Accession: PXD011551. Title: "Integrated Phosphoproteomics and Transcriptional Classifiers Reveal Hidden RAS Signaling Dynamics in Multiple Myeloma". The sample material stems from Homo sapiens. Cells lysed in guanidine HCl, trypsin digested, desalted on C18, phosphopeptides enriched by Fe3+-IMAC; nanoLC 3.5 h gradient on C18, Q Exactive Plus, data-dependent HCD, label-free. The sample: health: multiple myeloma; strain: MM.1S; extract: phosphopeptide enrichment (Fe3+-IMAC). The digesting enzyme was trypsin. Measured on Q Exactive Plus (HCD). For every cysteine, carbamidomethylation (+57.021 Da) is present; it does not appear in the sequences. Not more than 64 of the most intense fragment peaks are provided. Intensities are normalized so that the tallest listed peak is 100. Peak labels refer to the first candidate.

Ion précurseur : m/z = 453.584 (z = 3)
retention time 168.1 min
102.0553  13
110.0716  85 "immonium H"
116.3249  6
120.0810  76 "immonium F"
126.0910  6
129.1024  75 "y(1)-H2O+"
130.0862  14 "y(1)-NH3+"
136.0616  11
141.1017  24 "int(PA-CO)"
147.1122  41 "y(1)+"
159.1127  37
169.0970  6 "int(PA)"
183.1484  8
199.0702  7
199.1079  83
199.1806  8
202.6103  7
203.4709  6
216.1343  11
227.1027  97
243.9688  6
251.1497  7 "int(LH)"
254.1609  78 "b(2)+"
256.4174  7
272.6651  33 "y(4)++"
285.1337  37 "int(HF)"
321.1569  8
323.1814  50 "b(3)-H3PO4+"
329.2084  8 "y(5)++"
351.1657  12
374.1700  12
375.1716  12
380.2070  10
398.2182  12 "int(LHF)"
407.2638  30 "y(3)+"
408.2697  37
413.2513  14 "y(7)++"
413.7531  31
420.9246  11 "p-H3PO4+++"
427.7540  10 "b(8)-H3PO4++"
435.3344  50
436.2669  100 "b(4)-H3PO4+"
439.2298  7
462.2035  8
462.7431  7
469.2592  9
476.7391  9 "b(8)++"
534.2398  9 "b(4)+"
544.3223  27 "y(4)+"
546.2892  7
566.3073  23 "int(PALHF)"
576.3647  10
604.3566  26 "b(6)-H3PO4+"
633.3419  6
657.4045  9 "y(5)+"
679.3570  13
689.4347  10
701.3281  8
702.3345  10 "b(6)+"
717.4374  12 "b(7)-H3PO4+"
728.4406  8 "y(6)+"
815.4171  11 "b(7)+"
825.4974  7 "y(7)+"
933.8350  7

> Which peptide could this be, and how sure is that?
RPS(+79.97)LPALHFIK
P(correct): 0.99

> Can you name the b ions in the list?
b2, b4, b6, b7 and b8.

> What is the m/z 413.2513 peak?
That peak, m/z 413.2513, is y(7)++: the last 7 residues (PALHFIK), charge 2+.